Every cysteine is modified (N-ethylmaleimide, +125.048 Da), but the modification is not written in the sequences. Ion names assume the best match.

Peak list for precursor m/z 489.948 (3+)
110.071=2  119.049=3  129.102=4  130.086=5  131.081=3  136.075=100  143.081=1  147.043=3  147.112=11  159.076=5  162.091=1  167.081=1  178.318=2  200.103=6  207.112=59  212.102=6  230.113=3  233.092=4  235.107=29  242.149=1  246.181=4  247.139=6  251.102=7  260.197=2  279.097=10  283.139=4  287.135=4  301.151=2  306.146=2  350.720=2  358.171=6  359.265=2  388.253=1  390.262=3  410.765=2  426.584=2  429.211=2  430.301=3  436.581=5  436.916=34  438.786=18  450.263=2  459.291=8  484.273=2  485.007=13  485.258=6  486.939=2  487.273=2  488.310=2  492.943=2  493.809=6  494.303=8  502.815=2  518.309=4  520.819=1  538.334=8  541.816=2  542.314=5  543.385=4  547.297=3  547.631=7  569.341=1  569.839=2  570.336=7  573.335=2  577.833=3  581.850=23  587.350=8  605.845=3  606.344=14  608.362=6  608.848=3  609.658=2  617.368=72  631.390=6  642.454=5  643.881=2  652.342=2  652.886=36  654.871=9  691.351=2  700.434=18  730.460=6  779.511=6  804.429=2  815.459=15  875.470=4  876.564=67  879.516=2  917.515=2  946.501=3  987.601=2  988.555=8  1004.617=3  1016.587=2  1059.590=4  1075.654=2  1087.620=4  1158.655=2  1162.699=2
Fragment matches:
mz,ion
147.112,y1+
246.181,y2+
359.265,y3+
430.301,y4+
543.385,y5+
642.454,y6+
779.511,y7+
390.262,y7++
876.564,y8+
438.786,y8++
1004.617,y9+
502.815,y9++
1075.654,y10+
538.334,y10++
1162.699,y11+
581.850,y11++
617.368,y12++
652.886,y13++
235.107,b2+
306.146,b3+
129.102,y1-H2O+
130.086,y1-NH3+
987.601,y9-NH3+
494.303,y9-NH3++
573.335,y11-NH3++
608.362,y12-H2O++
643.881,y13-H2O++
207.112,a2+
484.273,precursor-NH3+++
131.081,int(AS-CO)
143.081,int(AA)
159.076,int(AS)
200.103,int(AQ)
212.102,int(AAS-H2O)
230.113,int(AAS)
287.135,int(SAQ)
301.151,int(AASA)
358.171,int(ASAQ)
518.309,int(PHVLA)
631.390,int(PHVLAL)
110.071,Imm-H
136.075,Imm-Y
Sequences that fit: {"YAASAQPHVLALVK": 0.99}
PTMs: none
Formula: C68H110N18O18
Calculated monoisotopic mass: 1466.8245 Da
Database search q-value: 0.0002
Order not shown by the fragments: none

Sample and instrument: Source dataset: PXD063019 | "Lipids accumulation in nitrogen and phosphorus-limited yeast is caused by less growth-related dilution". Organisms in this study: Yarrowia lipolytica and Rhodotorula toruloides. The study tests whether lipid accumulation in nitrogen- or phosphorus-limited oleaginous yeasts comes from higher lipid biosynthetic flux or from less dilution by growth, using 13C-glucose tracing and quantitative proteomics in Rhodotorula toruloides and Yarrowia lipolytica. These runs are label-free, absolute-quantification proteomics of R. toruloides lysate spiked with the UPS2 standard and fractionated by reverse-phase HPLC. Sample details: strain: IFO0880; material: cells; method: label-free data-dependent acquisition, Orbitrap Fusion Lumos. Proteolytic enzyme: trypsin. Ions fragmented via HCD.